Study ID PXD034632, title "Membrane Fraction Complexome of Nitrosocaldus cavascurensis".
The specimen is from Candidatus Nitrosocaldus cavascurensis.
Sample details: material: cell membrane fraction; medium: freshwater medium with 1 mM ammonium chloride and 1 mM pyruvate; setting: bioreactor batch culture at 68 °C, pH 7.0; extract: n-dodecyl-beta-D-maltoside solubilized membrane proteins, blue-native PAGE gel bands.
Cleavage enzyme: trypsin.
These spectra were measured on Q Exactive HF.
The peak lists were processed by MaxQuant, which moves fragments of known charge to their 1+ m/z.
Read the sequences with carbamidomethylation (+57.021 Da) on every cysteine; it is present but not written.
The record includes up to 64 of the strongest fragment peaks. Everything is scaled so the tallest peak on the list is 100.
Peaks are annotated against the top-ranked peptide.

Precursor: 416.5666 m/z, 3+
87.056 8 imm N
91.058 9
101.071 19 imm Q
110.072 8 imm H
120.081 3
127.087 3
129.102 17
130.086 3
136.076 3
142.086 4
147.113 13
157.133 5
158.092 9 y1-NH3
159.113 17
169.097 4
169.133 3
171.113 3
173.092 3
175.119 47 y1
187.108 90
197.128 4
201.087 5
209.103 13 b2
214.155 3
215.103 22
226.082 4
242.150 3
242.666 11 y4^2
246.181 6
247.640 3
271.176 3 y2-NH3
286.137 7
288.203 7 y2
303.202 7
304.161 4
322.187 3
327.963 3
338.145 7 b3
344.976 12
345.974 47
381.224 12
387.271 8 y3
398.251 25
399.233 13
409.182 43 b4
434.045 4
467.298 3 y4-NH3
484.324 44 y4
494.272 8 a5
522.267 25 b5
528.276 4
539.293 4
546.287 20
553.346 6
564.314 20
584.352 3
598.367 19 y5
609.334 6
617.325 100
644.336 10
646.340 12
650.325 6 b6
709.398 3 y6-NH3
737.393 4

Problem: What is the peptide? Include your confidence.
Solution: HAEAIQNPVIR - very strong, 99%

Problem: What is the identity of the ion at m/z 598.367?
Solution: The m/z 598.367 peak is y5, meaning the last 5 residues (NPVIR), charge 1+.

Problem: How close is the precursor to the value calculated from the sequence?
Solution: The calculated m/z equals 416.5667; accordingly, the error equals -0.2 ppm.

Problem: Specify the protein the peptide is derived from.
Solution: Putative membrane protein (NCAV_0243, A0A2K5AP76), residues 195 to 205.

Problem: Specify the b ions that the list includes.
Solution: b2, b3, b4, b5 and b6.